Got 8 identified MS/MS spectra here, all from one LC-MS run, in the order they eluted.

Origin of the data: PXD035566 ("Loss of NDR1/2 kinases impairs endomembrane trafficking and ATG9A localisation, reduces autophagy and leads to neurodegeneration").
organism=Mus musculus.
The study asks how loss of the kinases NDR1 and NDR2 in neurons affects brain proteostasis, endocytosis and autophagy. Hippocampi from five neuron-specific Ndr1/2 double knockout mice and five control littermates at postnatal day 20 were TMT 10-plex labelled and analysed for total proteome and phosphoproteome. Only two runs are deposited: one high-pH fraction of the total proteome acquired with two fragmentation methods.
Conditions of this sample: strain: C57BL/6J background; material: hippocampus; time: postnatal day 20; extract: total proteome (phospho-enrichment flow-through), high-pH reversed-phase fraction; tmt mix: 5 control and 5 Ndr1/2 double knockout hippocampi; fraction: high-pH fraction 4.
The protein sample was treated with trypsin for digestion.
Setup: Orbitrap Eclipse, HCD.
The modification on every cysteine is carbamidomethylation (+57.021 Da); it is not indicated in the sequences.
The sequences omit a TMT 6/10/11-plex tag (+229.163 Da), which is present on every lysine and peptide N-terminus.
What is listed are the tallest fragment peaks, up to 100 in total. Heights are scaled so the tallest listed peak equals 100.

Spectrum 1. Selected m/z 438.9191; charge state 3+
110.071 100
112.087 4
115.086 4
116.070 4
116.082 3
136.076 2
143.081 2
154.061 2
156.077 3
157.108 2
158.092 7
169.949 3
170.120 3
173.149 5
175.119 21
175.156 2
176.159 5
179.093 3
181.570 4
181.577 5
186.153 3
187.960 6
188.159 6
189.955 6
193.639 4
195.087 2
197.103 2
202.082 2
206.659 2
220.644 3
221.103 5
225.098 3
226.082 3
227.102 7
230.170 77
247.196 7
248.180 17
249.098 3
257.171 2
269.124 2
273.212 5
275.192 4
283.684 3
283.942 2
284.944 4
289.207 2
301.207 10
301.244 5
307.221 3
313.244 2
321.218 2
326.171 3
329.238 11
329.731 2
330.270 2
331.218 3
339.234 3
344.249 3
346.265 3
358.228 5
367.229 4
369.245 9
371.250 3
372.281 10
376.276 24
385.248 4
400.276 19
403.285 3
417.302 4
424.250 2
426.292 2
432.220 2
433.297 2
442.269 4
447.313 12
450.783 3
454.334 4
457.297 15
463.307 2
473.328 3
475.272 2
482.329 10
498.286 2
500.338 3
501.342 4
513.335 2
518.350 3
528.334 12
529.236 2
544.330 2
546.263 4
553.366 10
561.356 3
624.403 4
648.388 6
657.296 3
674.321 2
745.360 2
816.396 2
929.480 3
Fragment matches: 230.170 cleaved tag | 175.119 y1 | 553.366 b3-NH3 | 482.329 b2-NH3 | 158.092 y1-NH3 | 442.269 b6++ | 385.248 b5++ | 112.087 Imm-R-NH3 | 193.639 b1++ | 624.403 b4-NH3 | 546.263 y4 | 657.296 y5-NH3 | 929.480 y8 | 745.360 y6 | 674.321 y5 | 321.218 b4++ | 432.220 y3 | 529.236 y4-NH3 | 816.396 y7 | 157.108 y1-H2O
Peptide call: RLAAQNQER
Match confidence: 90%
Runners-up: none
Chemical formula: C51[13C]4H96N19[15N]O17
Backbone bonds with an ion: 7 of 8

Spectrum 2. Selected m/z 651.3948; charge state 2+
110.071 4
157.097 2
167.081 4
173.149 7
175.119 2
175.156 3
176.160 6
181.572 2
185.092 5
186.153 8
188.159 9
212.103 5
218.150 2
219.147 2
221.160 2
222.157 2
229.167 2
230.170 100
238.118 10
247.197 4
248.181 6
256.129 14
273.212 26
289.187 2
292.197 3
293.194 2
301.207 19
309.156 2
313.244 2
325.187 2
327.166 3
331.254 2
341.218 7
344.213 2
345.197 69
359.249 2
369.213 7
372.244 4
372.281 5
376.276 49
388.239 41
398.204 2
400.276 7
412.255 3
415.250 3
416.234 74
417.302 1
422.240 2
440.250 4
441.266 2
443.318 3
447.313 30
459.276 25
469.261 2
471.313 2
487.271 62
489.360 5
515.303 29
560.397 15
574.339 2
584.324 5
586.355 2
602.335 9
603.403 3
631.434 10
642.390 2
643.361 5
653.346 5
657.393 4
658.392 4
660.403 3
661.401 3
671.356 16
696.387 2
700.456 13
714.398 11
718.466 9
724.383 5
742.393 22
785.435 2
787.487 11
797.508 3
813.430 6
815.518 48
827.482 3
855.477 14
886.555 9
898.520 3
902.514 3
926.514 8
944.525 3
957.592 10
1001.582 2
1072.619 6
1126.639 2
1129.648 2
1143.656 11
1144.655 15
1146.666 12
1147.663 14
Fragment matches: 230.170 cleaved tag | 416.234 b2 | 345.197 b1 | 487.271 b3 | 376.276 y1 | 815.518 y6 | 388.239 a2 | 447.313 y2 | 459.276 a3 | 742.393 b6 | 671.356 b5 | 560.397 y3 | 256.129 int. APS | 855.477 b7 | 700.456 y5-H2O | 714.398 a6 | 631.434 y4 | 957.592 y8 | 238.118 int. APS-H2O | 718.466 y5 | 886.555 y7 | 926.514 b8 | 369.213 int. PSAL | 584.324 b4 | 724.383 b6-H2O | 185.092 int. PS | 643.361 a5 | 653.346 b5-H2O | 440.250 int. PSALA | 167.081 int. PS-H2O | 898.520 a8 | 327.166 int. AAPS | 797.508 y6-H2O | 827.482 a7 | 157.097 int. PS-CO | 642.390 p-H2O++ | 469.261 b3-H2O | 359.249 y1-NH3
Peptide call: DAAPSALAK
Match confidence: 99%
Runners-up: none
Chemical formula: C52[13C]8H102N12[15N]2O17
Backbone bonds with an ion: 8 of 8

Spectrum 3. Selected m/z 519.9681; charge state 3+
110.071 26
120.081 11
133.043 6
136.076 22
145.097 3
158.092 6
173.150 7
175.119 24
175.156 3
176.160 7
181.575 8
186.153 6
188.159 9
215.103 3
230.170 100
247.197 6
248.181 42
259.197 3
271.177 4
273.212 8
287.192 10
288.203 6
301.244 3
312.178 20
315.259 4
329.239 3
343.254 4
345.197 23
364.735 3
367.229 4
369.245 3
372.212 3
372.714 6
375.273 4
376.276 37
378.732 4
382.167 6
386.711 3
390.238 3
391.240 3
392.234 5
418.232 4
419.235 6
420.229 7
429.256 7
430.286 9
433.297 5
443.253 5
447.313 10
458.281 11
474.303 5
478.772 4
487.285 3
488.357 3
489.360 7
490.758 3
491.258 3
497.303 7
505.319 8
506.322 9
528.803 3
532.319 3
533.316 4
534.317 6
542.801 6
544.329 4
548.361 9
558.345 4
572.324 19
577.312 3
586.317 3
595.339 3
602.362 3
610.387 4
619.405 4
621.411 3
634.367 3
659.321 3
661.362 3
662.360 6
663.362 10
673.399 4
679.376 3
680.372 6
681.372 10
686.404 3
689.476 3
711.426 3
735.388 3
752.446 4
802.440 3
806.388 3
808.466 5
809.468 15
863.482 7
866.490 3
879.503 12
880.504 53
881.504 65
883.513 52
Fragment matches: 230.170 cleaved tag | 175.119 y1 | 497.303 b2-NH3 | 542.801 b7++ | 288.203 y2 | 158.092 y1-NH3 | 443.253 b5++ | 474.303 y4 | 673.399 y6 | 271.177 y2-NH3 | 378.732 b4++ | 610.387 b3-NH3 | 478.772 b6++ | 577.312 b8-H2O++ | 602.362 y5 | 802.440 y7 | 586.317 b8++
Peptide call: RQIEEAQSVLR
Match confidence: 90%
Runners-up: none
Chemical formula: C63[13C]4H117N20[15N]O21
Backbone bonds with an ion: 7 of 10

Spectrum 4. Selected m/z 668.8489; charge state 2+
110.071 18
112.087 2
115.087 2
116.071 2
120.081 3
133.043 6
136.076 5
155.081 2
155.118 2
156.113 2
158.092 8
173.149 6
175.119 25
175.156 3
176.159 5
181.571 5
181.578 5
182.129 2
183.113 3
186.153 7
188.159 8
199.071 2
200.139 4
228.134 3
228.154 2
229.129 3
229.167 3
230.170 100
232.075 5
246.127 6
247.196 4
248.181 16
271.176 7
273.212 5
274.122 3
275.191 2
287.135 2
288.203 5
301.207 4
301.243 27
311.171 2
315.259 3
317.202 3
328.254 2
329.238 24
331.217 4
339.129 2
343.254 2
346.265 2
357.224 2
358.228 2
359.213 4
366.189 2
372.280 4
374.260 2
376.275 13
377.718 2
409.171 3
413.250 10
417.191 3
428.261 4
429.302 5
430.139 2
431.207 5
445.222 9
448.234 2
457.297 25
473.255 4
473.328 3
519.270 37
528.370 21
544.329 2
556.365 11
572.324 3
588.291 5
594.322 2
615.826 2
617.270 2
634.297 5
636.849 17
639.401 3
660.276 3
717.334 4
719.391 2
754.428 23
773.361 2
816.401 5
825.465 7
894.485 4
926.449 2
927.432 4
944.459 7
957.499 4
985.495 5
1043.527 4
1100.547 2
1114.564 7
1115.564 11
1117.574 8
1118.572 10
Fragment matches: 230.170 cleaved tag | 519.270 y4 | 301.243 a1 | 457.297 b2 | 175.119 y1 | 329.238 b1 | 754.428 b5-CH4SO | 528.370 a3 | 636.849 p-CH4SO++ | 556.365 b3 | 158.092 y1-NH3 | 271.176 y2-NH3 | 825.465 b6-CH4SO | 944.459 y8-CH4SO | 133.043 Imm-C(cam) | 429.302 a2 | 288.203 y2 | 634.297 y5 | 816.401 y7-CH4SO | 985.495 b7-CH4SO | 431.207 y3-NH3 | 717.334 y6-CH4SO | 639.401 b4-CH4SO | 112.087 Imm-R-NH3 | 617.270 y5-NH3 | 448.234 y3
Peptide call: VQVM[Oxidation]DACLR
Match confidence: 99%
Runners-up: none
Chemical formula: C52[13C]4H98N15[15N]O17S2
Backbone bonds with an ion: 8 of 8

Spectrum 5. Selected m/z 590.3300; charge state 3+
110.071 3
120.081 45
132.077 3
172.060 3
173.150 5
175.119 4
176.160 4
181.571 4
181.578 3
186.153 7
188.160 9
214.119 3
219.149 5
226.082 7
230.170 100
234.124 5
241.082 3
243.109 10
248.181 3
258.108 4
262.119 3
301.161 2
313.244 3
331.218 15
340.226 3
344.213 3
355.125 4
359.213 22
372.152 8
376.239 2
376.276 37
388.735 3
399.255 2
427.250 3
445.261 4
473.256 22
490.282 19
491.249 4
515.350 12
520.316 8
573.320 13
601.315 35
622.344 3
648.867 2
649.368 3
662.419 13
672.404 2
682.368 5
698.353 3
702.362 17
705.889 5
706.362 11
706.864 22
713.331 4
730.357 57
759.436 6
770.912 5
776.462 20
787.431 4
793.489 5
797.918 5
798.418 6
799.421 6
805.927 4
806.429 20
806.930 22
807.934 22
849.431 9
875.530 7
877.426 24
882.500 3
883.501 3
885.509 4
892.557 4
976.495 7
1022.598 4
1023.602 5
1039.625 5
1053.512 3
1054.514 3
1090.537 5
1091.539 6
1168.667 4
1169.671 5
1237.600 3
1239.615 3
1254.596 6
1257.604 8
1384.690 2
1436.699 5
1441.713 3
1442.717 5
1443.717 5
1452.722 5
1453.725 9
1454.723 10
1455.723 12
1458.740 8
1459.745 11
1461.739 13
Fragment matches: 230.170 cleaved tag | 730.357 b4 | 120.081 Imm-F | 376.276 y1 | 601.315 b3 | 877.426 b5 | 473.256 b2 | 359.213 b1 | 776.462 y4-NH3 | 702.362 a4 | 331.218 a1 | 573.320 a3 | 662.419 y3-NH3 | 515.350 y2-NH3 | 243.109 int. NQ | 849.431 a5 | 520.316 y6++ | 372.152 int. NQE | 875.530 y5-NH3 | 976.495 b6 | 1091.539 b7 isotope | 1039.625 y6 | 705.889 y9++ | 234.124 int. NF-CO | 1090.537 b7 | 1169.671 y7 isotope | 1023.602 y6-NH3 isotope | 793.489 y4 | 445.261 a2 | 1022.598 y6-NH3 | 892.557 y5 | 258.108 int. QE | 1168.667 y7 | 713.331 b4-NH3 | 388.735 y4-NH3++ | 340.226 y3++ | 1237.600 b8 | 649.368 y8++ isotope | 214.119 int. VN | 262.119 int. NF | 648.867 y8++
Peptide call: ENQEFVNFRK
Match confidence: 99%
Runners-up: none
Chemical formula: C74[13C]8H127N19[15N]2O22
Backbone bonds with an ion: 9 of 9

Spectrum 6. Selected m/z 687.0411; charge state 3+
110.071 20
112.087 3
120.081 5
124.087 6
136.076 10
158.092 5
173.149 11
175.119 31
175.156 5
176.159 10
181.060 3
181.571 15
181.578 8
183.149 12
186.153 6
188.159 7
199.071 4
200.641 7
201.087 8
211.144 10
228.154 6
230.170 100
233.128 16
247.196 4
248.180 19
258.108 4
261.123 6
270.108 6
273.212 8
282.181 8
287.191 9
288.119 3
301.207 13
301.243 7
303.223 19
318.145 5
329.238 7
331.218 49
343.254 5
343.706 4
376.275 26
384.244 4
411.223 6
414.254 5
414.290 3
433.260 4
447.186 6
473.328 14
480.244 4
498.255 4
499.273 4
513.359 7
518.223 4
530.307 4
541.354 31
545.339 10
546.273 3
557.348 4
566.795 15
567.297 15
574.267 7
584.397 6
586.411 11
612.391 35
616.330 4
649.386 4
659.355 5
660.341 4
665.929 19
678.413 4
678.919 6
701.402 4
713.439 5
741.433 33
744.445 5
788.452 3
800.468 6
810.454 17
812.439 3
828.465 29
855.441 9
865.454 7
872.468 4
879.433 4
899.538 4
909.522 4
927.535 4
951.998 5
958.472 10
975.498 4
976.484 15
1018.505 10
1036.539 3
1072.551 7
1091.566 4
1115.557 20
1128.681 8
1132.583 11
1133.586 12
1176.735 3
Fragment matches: 230.170 cleaved tag | 331.218 b1 | 612.391 b4 | 741.433 b5 | 175.119 y1 | 541.354 b3 | 828.465 b6 | 1115.557 y10-NH3 | 303.223 a1 | 810.454 b6-H2O | 567.297 y10++ isotope | 566.795 y10++ | 1133.586 y10 isotope | 1132.583 y10 | 1018.505 y9-NH3 | 136.076 Imm-Y | 855.441 y8-NH3 | 282.181 int. PLA | 513.359 a3 | 584.397 a4 | 447.186 int. PYGE | 270.108 int. AES-H2O | 800.468 a6 | 411.223 int. PLAE | 318.145 int. PYG | 713.439 a5 | 158.092 y1-NH3 | 258.108 int. GEA | 927.535 b7 | 899.538 a7 | 616.330 y11++ | 343.706 y6++ | 872.468 y8 | 498.255 int. PLAES | 909.522 b7-H2O | 518.223 int. PYGEA | 499.273 y4-NH3 | 112.087 Imm-R-NH3 | 288.119 int. AES
Peptide call: TPLAESVPYGEAVANRR
Match confidence: 99%
Runners-up: none
Chemical formula: C87[13C]4H148N25[15N]O28
Backbone bonds with an ion: 9 of 16

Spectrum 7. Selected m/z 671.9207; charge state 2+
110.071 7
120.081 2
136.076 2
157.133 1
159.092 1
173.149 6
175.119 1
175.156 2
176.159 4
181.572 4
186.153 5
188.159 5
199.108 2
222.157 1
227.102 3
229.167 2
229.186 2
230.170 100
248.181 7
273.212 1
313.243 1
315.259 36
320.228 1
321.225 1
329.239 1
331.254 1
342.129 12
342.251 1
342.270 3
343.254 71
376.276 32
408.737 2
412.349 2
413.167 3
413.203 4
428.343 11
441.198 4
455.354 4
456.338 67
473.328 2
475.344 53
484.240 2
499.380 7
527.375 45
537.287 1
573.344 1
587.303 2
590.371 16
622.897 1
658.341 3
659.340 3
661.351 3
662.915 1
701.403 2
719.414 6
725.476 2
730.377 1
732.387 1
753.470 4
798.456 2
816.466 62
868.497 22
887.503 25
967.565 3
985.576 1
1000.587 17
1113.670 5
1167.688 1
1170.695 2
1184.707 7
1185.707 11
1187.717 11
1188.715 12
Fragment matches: 230.170 cleaved tag | 343.254 b1 | 456.338 b2 | 816.466 y5 | 475.344 y2 | 527.375 b3 | 315.259 a1 | 376.276 y1 | 887.503 y6 | 868.497 b6 | 1000.587 y7 | 590.371 y3 | 342.129 int. PED | 428.343 a2 | 499.380 a3 | 719.414 y4 | 753.470 b5 | 441.198 int. PEDV | 967.565 b7 | 413.167 int. APED | 227.102 int. PE | 798.456 y5-H2O | 199.108 int. PE-CO | 408.737 y5++ | 701.403 y4-H2O | 725.476 a5 | 573.344 y3-NH3 | 662.915 p-H2O++
Peptide call: LLAPEDVK
Match confidence: 99%
Runners-up: none
Chemical formula: C56[13C]8H109N11[15N]2O17
Backbone bonds with an ion: 7 of 7

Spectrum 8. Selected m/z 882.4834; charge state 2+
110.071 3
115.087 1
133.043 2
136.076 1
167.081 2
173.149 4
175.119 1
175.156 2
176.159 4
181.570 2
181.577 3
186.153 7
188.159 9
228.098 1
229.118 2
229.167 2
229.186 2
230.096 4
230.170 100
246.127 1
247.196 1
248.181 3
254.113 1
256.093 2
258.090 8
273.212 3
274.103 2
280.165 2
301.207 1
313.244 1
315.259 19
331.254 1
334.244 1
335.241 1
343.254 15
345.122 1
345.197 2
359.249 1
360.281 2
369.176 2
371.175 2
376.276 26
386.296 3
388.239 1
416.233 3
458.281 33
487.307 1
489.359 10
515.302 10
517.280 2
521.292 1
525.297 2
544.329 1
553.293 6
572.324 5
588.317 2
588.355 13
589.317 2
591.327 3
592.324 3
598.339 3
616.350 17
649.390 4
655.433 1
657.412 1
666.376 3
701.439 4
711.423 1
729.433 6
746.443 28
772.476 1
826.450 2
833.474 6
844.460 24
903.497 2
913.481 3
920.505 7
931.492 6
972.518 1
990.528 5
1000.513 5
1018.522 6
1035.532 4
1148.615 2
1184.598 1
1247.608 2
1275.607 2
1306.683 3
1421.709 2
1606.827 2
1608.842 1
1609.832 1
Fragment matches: 230.170 cleaved tag | 458.281 b2 | 746.443 y4 | 376.276 y1 | 844.460 b6 | 315.259 a1 | 616.350 b4 | 343.254 b1 | 588.355 a4 | 515.302 b3 | 489.359 y2 | 258.090 int. PC | 920.505 y6 | 931.492 b7 | 1018.522 b8 | 729.433 b5 | 833.474 y5 | 990.528 a8 | 1000.513 b8-H2O | 649.390 y3 | 230.096 int. PC-CO | 1035.532 y7 | 701.439 a5 | 1306.683 y10 | 598.339 b4-H2O | 913.481 b7-H2O | 371.175 int. PCL | 274.103 int. DGT | 903.497 a7 | 826.450 b6-H2O | 256.093 int. DGT-H2O | 1148.615 y8 | 133.043 Imm-C(cam) | 1275.607 b10 | 1247.608 a10 | 1421.709 y11 | 229.118 int. ID | 487.307 a3 | 359.249 y1-NH3 | 345.122 int. SPC | 711.423 b5-H2O
Peptide call: IDGTIDSSPCLK
Match confidence: 99%
Runners-up: none
Chemical formula: C70[13C]8H132N16[15N]2O25S
Backbone bonds with an ion: 11 of 11